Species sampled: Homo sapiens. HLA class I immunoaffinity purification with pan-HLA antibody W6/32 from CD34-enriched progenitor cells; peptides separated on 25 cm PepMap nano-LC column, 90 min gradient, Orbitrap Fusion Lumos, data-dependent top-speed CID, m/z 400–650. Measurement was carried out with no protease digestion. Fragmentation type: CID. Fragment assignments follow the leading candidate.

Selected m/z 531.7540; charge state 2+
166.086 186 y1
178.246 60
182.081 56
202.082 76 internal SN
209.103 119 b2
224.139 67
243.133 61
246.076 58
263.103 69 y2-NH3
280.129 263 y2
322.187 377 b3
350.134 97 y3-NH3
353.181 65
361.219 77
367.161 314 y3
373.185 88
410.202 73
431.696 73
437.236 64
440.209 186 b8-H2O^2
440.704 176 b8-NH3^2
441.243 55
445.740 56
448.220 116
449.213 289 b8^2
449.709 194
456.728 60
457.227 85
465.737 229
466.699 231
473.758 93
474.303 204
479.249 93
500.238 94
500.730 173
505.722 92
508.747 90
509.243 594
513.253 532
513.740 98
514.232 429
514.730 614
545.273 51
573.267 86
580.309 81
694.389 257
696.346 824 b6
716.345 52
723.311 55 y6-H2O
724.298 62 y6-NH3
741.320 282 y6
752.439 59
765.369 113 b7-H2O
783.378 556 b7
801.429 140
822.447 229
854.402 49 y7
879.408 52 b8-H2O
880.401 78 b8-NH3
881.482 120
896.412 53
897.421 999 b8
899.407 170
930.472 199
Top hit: AHIPNYSNF
Estimated probability: 0.99
Calculated monoisotopic mass: 1061.4930 Da
Explained intensity: 45%
Bonds covered: 5 of 8
From protein: Tyrosine-protein kinase Fgr (FGR, P09769)
Residues: 48-56
Residues the ladder does not order: A1-H2, P4-Y6